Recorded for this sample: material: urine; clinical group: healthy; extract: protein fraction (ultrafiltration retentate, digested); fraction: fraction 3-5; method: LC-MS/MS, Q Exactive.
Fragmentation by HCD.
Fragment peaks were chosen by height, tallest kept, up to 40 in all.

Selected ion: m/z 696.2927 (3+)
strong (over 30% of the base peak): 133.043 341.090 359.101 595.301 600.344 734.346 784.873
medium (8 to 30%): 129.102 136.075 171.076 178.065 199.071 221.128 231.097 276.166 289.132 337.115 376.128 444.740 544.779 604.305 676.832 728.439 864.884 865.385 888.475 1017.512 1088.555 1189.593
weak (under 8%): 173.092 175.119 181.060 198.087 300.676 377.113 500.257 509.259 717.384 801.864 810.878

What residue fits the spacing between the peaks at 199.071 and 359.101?
Observed difference: 160.030. Matching residue: cysteine (C) with carbamidomethylation. Residue mass: 160.031.

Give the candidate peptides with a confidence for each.
(pyro)-QSC(cam)C(cam)TDYTAEC(cam)KPQVTR (prob. 0.99)

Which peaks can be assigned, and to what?
175.119 = y1, 276.166 = y2, 600.344 = y5, 300.676 = y5^2, 728.439 = y6, 888.475 = y7, 444.740 = y7^2, 1017.512 = y8, 509.259 = y8^2, 1088.555 = y9, 544.779 = y9^2, 1189.593 = y10, 595.301 = y10^2, 676.832 = y11^2, 734.346 = y12^2, 784.873 = y13^2, 864.884 = y14^2, 199.071 = b2, 359.101 = b3, 500.257 = y8-H2O^2, 181.060 = b2-H2O, 341.090 = b3-H2O, 171.076 = a2, 173.092 = internal-TA, 289.132 = internal-C(cam)K, 377.113 = internal-C(cam)TD, 133.043 = immonium C(cam), 136.075 = immonium Y, 865.385 = y14^2 isotope

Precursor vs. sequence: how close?
Against the calculated m/z of 696.2924, the error is +0.4 ppm.